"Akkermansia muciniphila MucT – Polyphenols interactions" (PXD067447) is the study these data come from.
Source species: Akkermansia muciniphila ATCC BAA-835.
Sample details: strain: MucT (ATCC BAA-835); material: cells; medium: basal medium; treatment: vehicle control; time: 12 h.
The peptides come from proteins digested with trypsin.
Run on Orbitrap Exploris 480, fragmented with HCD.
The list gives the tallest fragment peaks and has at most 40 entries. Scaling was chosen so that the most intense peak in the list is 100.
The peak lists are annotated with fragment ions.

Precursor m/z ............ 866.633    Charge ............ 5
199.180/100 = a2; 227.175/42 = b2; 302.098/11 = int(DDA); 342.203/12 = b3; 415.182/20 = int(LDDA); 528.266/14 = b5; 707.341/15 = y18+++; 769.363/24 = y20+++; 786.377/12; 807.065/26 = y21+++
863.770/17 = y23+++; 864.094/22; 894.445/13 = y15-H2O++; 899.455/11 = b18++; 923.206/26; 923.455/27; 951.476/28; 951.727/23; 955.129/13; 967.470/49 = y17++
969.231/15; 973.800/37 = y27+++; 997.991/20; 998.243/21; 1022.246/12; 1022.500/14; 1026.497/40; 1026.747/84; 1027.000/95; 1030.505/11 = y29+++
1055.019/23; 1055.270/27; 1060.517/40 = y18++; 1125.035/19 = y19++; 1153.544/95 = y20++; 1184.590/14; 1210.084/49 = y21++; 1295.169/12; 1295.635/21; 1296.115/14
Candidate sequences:
- ILDDAIDNRLTGIGGSEGILGEWGAENSKNRYEGMITAHR	0.90
PTMs: none; Calculated mass: 4328.1244 Da; Explained intensity: 52%; Bond coverage: 12 of 39; Species: Akkermansia muciniphila